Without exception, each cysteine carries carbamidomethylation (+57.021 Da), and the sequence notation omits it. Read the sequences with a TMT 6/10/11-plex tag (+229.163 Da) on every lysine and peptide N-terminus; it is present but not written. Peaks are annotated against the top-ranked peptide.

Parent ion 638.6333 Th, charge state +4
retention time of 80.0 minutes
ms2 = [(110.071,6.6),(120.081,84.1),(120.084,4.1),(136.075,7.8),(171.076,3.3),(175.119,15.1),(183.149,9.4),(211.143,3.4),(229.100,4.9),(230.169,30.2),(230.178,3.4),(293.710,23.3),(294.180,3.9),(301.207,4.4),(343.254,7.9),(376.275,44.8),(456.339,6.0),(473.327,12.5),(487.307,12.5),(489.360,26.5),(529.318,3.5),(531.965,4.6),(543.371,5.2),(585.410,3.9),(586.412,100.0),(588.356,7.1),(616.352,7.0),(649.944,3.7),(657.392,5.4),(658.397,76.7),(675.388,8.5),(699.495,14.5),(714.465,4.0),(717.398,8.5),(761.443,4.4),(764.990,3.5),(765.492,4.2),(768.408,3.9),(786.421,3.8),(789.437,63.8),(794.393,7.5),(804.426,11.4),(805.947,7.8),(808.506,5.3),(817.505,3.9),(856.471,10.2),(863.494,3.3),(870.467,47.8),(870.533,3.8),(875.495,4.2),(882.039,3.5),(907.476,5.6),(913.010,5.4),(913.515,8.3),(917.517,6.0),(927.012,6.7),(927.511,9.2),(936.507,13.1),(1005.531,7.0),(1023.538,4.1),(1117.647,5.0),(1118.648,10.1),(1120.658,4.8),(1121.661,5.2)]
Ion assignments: y1 (376.275) | y2 (489.360) | y3 (586.412) | y3²⁺ (293.710) | y4 (699.495) | y7²⁺ (649.944) | y8²⁺ (714.465) | y9²⁺ (764.990) | y10²⁺ (808.506) | y11²⁺ (882.039) | b1 (343.254) | b2 (456.339) | b3 (543.371) | b4 (658.397) | b5 (789.437) | b6 (936.507) | b7 (1023.538) | b10²⁺ (805.947) | b11²⁺ (870.467) | b12²⁺ (927.012) | b7-H2O (1005.531) | a5 (761.443) | int LP-CO (183.149) | int LP (211.143) | int EK (487.307) | int TEK (588.356) | int EKE (616.352) | int STEK (675.388) | int TEKE (717.398) | immonium F (120.081) | whole tag (230.169) | y9²⁺+i (765.492) | b12²⁺+i (927.511)
Peptide: ILSDMFSTEKEILPLK
Confidence: almost certain
Modifications: only the fixed ones
Elemental formula: C109[13C]12H202N21[15N]3O32S
Calculated monoisotopic mass: 2550.4951 Da
Mass error: +3.5 ppm
Intensity explained: 78%
Cleavages seen: 15 of 15
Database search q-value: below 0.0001
Organism: Mus musculus

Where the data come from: Species: Mus musculus. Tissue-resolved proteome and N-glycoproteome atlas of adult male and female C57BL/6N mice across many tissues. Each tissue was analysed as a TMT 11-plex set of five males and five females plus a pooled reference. Conditions of this sample: strain: C57BL/6N; sex: male and female mixed in TMT set. The digest was prepared with trypsin. Instrument: Orbitrap Exploris 240 (fragmentation by HCD).